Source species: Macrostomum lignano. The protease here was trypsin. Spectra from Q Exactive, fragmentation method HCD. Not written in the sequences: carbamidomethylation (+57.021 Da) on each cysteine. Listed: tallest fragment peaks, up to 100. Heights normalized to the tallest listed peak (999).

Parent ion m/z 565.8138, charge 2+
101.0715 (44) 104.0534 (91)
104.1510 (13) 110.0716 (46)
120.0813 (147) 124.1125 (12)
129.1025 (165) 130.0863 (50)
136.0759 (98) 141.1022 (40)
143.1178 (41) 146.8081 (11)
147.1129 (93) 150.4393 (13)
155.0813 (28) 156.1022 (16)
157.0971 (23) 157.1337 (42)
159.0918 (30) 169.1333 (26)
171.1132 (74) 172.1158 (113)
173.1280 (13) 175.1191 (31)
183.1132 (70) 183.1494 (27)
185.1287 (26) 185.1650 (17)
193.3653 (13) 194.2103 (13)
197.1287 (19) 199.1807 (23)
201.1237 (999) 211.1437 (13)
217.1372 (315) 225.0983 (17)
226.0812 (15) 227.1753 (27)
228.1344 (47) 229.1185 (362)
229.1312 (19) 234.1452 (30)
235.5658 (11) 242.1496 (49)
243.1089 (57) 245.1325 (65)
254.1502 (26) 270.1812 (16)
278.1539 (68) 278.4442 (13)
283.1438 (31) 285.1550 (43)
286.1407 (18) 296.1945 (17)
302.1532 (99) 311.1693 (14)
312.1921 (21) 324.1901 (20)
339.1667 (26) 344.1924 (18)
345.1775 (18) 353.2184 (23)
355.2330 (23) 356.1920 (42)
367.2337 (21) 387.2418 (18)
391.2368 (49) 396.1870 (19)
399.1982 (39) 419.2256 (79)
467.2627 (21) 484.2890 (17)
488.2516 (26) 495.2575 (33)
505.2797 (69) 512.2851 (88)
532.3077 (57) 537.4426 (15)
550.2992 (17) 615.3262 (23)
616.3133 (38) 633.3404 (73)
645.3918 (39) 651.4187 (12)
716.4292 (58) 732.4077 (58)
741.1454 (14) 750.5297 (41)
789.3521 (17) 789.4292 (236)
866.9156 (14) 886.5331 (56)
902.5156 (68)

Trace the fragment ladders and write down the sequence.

The 2+ precursor ion, m/z 565.8138, has neutral mass 1129.613 Da.

From the C-terminus, the y series, with water plus one proton (19.018) as its origin:
y1 147.1129: +128.0951 = K
y2 278.1539: +131.0410 = M
y3 391.2368: +113.0829 = L/I
y4 505.2797: +114.0429 = N
y5 633.3404: +128.0607 = Q
y6 732.4077: +99.0673 = V
y7 789.4292: +57.0215 = G
y8 902.5156: +113.0864 = L/I
Going from the last y ion to the whole peptide (MH+): 228.10 = perhaps D + L/I, or E + V, or M + P, or N + N (order unknown)

These steps get as far as [228.10]LGVQNLMK, leaving the gaps open. L = Leu or Ile.

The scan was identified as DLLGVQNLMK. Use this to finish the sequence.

The gap of 228.10 is DL, calculated 228.111.
The whole peptide comes to 1129.617 Da, against 1129.613 measured.

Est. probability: 99%
Peak identities: 101.07 imm. Q, 104.05 imm. M, 129.10 y1-H2O, 130.09 y1-NH3, 143.12 internal LG-CO, 147.11 y1, 157.10 internal GV, 171.11 internal LG, 199.18 internal LL-CO, 201.12 a2, 217.14 internal LM-CO, 227.18 internal LL, 228.13 internal VQ, 229.12 b2, 243.11 internal QN, 245.13 internal LM, 270.18 internal LGV, 278.15 y2, 285.16 internal GVQ, 324.19 b3-H2O, 356.19 internal QNL, 391.24 y3, 399.20 internal GVQN, 488.25 y4-NH3, 505.28 y4, 616.31 y5-NH3, 633.34 y5, 732.41 y6, 789.43 y7, 902.52 y8